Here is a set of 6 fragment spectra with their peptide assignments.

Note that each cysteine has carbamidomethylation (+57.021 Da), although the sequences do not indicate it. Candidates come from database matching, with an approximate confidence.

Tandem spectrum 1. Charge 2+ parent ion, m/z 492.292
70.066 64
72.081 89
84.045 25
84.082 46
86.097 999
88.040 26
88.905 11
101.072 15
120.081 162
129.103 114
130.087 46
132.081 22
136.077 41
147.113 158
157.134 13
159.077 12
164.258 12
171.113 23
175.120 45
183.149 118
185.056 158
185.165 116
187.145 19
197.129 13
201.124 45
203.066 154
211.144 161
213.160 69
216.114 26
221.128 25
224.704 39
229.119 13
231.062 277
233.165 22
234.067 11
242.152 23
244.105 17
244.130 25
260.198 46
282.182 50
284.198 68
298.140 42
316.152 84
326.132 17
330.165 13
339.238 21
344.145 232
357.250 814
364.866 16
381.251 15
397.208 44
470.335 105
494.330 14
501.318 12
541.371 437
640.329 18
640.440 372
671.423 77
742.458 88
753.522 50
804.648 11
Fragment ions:
  147.113 y1 +K
  260.198 y2 +I
  357.250 y3 +P
  470.335 y4 +L
  541.371 y5 +A
  640.440 y6 +V
  753.522 y7 +L
  231.062 b2 +DD
  344.145 b3 +L
  129.103 y1-18
  130.087 y1-17
  339.238 y3-18
  326.132 b3-18
  88.040 a1
  203.066 a2
  316.152 a3
  171.113 int(VA)
  183.149 int(LP-28)
  185.165 int(LV-28)
  201.124 int(DL-28)
  211.144 int(LP)
  213.160 int(LV)
  229.119 int(DL)
  282.182 int(ALP)
  284.198 int(LVA)
  381.251 int(VALP)
  70.066 P immonium
  72.081 V immonium
  84.082 K-17 immonium
  86.097 L/I immonium
Matches:
#1 DDLVALPIK, very high

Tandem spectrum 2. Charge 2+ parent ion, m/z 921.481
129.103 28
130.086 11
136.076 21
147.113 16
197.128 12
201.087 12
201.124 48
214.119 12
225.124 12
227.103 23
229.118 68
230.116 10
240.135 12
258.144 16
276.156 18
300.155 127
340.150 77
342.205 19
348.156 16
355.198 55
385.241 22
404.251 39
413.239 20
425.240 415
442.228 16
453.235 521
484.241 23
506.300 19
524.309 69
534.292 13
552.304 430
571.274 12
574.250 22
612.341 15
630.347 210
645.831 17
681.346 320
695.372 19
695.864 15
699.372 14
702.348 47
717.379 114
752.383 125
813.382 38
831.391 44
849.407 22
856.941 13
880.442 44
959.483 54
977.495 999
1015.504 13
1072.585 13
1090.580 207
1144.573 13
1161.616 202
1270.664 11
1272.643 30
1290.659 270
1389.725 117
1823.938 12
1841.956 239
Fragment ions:
  147.113 y1 +K
  276.156 y2 +E
  404.251 y3 +K
  630.347 y5 +PE
  717.379 y6 +S
  880.442 y7 +Y
  977.495 y8 +P
  1090.580 y9 +L
  1161.616 y10 +A
  1290.659 y11 +E
  645.831 y11^2
  1389.725 y12 +V
  695.372 y12^2
  225.124 b2 +[-17.0265]-QL
  340.150 b3 +D
  453.235 b4 +I
  552.304 b5 +V
  681.346 b6 +E
  752.383 b7 +A
  129.103 y1-18
  130.086 y1-17
  258.144 y2-18
  612.341 y5-18
  699.372 y6-18
  959.483 y8-18
  1272.643 y11-18
  534.292 b5-18
  197.128 a2
  425.240 a4
  524.309 a5
  1841.956 precursor
  201.087 int(EA)
  201.124 int(LD-28)
  227.103 int(PE)
  229.118 int(LD)
  300.155 int(VEA)
  342.205 int(LDI)
  348.156 int(PYS)
  355.198 int(PEK)
  413.239 int(IVEA)
  442.228 int(SPEK)
  484.241 int(PEKE)
  574.250 int(PYSPE)
  702.348 int(PYSPEK)
  136.076 Y immonium
Matches:
#1 [-17.0265]-QLDIVEALPYSPEKEK, very high
Protein: Alanine--tRNA ligase (ALA1, A0A2J8DPF8) | Taxon: Verticillium dahliae

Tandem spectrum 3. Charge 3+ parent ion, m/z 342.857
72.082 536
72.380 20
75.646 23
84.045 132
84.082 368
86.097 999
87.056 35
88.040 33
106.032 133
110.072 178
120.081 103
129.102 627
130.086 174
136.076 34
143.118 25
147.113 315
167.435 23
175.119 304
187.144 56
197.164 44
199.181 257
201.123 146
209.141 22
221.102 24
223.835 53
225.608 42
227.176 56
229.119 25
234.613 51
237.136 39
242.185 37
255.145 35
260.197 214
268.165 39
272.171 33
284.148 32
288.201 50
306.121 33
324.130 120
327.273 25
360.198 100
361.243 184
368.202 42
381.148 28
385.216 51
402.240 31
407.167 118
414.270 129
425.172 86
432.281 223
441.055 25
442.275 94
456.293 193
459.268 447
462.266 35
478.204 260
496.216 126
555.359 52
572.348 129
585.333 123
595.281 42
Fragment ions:
  147.113 y1 +K
  260.197 y2 +L
  361.243 y3 +T
  432.281 y4 +A
  324.130 b3 +DAH
  425.172 b4 +T
  496.216 b5 +A
  595.281 b6 +V
  129.102 y1-18
  130.086 y1-17
  242.185 y2-18
  414.270 y4-18
  306.121 b3-18
  407.167 b4-18
  478.204 b5-18
  88.040 a1
  72.082 V immonium
  84.082 K-17 immonium
  86.097 L/I immonium
  110.072 H immonium
Matches:
#1 DAHTAVATLK, very high
Protein: Tubulin alpha chain (BJF96_g4905, A0A444SAD9) | Taxon: Verticillium dahliae

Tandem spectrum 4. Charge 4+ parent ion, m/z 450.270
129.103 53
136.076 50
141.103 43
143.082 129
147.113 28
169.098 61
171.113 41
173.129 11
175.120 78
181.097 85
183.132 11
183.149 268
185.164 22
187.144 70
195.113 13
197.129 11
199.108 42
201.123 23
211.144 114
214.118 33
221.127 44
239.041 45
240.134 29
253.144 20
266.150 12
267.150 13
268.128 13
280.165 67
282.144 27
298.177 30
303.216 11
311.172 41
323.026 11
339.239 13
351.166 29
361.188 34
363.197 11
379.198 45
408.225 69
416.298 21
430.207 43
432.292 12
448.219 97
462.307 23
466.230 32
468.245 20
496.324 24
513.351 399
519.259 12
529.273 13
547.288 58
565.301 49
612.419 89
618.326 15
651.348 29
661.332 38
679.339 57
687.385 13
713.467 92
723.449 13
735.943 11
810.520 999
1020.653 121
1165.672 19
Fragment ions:
  175.120 y1 +R
  303.216 y2 +K
  416.298 y3 +L
  513.351 y4 +P
  612.419 y5 +V
  713.467 y6 +T
  810.520 y7 +P
  462.307 y8^2 +L
  1020.653 y9 +P
  143.082 b2 +AA
  214.118 b3 +A
  311.172 b4 +P
  408.225 b5 +P
  679.339 b8 +PSS
  496.324 y4-17
  735.943 y14-17^2
  661.332 b8-18
  651.348 a8
  141.103 int(AP-28)
  169.098 int(AP)
  171.113 int(PT-28)
  173.129 int(TV-28)
  181.097 int(PT-18)
  183.149 int(PL-28)
  195.113 int(PP)
  197.129 int(VP)
  199.108 int(PT)
  201.123 int(TV)
  211.144 int(PL)
  240.134 int(AAP)
  266.150 int(APP)
  280.165 int(PTV-18)
  282.144 int(PPS)
  298.177 int(PTV)
  339.239 int(PLK)
  379.198 int(PPPS)
  466.230 int(PPPSS)
  468.245 int(PPSSV)
  565.301 int(PPPSSV)
Matches:
#1 AAAPPPSSVPLPTVPLKR, very high

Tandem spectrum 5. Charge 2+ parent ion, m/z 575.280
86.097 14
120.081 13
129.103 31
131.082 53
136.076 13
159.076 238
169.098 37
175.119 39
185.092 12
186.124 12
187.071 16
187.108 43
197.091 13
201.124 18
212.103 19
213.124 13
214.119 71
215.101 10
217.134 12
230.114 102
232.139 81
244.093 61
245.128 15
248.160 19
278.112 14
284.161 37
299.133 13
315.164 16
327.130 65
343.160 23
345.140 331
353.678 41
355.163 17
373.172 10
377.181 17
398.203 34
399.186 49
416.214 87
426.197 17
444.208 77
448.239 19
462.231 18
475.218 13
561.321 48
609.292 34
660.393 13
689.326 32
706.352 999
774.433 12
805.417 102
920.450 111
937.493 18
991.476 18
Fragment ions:
  175.119 y1 +R
  232.139 y2 +G
  462.231 y4 +TE
  609.292 y5 +F
  706.352 y6 +P
  353.678 y6^2
  805.417 y7 +V
  920.450 y8 +D
  991.476 y9 +A
  159.076 b2 +TG
  230.114 b3 +A
  345.140 b4 +D
  444.208 b5 +V
  689.326 y6-17
  212.103 b3-18
  327.130 b4-18
  426.197 b5-18
  131.082 a2
  416.214 a5
  187.071 int(AD)
  187.108 int(DV-28)
  215.101 int(DV)
  217.134 int(PF-28)
  244.093 int(GAD)
  245.128 int(PF)
  343.160 int(GADV)
  475.218 int(PFTE)
  120.081 F immonium
Matches:
#1 TGADVPFTEGR, very high
Protein: Acetyl-coenzyme A synthetase (BJF96_g449, A0A444S1H1) | Taxon: Verticillium dahliae

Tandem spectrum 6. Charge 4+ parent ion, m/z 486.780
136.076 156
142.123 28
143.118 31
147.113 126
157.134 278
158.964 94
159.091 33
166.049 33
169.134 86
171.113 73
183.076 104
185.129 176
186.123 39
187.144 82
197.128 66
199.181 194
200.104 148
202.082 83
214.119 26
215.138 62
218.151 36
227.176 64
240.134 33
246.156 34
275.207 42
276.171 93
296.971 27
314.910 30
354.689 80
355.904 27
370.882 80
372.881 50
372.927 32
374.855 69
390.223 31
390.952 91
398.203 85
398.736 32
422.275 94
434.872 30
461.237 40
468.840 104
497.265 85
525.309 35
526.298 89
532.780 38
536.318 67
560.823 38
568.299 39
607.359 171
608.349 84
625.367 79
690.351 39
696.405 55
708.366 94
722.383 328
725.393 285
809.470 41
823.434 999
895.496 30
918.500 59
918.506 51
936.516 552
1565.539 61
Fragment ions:
  147.113 y1 +K
  275.207 y2 +K
  422.275 y3 +F
  536.318 y4 +N
  607.359 y5 +A
  722.383 y6 +D
  823.434 y7 +T
  936.516 y8 +L
  525.309 y9^2 +L
  560.823 y10^2 +A
  200.104 b2 +AQ
  725.393 b7
  895.496 b9 +VA
  918.506 y8-18
  183.076 b2-17
  708.366 b7-17
  354.689 b7-17^2
  143.118 int(VA-28)
  157.134 int(AL-28)
  169.134 int(PV-28)
  171.113 int(VA)
  185.129 int(AL)
  186.123 int(NV-28)
  187.144 int(LT-28)
  197.128 int(PV)
  199.181 int(LL-28)
  202.082 int(SN)
  214.119 int(NV)
  215.138 int(LT)
  227.176 int(LL)
  276.171 int(FK)
  398.203 int(PVSN)
Matches:
#1 AQKPVSNVALLTDANFKK, very high

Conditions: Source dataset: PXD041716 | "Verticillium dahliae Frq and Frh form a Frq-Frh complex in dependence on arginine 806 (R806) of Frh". The sample analysed here came from Verticillium dahliae JR2. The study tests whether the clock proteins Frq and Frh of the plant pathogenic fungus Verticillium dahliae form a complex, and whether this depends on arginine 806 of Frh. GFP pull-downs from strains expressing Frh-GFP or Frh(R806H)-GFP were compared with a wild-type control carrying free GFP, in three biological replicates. The digesting enzyme was trypsin. MS used: Q Exactive HF. The peak lists were processed by MaxQuant, which moves fragments of known charge to their 1+ m/z.